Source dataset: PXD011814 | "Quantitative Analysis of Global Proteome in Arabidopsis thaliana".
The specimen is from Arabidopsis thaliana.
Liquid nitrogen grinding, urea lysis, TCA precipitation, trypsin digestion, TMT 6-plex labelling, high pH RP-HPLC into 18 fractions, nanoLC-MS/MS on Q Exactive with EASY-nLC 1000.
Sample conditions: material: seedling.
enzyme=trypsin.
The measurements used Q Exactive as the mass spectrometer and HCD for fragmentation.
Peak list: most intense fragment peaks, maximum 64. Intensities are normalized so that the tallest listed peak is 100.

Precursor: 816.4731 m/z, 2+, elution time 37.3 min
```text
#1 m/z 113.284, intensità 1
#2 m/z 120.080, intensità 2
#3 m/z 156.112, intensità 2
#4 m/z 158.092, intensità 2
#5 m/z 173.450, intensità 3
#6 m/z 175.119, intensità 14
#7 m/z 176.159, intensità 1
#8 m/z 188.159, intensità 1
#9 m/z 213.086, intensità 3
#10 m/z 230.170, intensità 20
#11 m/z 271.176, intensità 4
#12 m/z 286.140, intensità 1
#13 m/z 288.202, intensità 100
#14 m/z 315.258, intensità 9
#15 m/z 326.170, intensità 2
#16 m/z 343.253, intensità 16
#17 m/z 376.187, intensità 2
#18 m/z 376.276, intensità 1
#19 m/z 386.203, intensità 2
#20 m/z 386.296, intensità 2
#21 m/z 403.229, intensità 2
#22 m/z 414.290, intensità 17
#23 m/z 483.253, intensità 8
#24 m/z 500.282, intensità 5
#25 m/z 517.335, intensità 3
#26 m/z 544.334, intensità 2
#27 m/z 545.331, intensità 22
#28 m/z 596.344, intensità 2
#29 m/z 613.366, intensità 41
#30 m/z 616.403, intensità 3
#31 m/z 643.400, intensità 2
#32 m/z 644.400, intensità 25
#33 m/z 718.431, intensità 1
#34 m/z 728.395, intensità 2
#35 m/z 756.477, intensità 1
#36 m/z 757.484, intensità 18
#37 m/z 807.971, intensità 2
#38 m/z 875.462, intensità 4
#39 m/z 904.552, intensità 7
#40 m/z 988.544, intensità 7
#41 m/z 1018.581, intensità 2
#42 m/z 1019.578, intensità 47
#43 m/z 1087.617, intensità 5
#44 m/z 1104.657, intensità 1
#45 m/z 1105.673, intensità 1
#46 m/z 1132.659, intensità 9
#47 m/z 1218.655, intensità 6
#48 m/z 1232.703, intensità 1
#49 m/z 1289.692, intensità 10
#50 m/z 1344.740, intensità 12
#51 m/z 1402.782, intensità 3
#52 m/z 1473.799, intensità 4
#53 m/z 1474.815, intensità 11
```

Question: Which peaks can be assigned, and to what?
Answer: 175.119 y1; 288.202 y2; 403.229 y3; 500.282 y4; 613.366 y5; 728.395 y6; 875.462 y7; 988.544 y8; 1087.617 y9; 1218.655 y10; 1289.692 y11; 343.253 b1; 414.290 b2; 545.331 b3; 644.400 b4; 757.484 b5; 904.552 b6; 1019.578 b7; 1132.659 b8; 1344.740 b10; 158.092 y1-NH3; 271.176 y2-NH3; 386.203 y3-NH3; 483.253 y4-NH3; 596.344 y5-NH3; 315.258 a1; 386.296 a2; 517.335 a3; 616.403 a4; 213.086 int PD; 326.170 int DIP; 376.187 int LFD; 120.080 imm F; 230.170 whole tag

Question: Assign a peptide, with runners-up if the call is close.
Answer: (tmt)-LAMVLFDIPDIR [almost certain]

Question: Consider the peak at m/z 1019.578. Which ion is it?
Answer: At m/z 1019.578: b7, corresponding to the first 7 residues (LAMVLFD), charge 1+.

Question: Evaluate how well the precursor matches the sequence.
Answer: Expected m/z 816.4732; deviation -0.2 ppm.

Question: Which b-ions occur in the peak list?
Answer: b1, b2, b3, b4, b5, b6, b7, b8 and b10.

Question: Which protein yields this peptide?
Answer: Phenylalanine--tRNA ligase, chloroplastic/mitochondrial (At3g58140, Q94K73), residues 301 to 312 (shared; other genes: 1).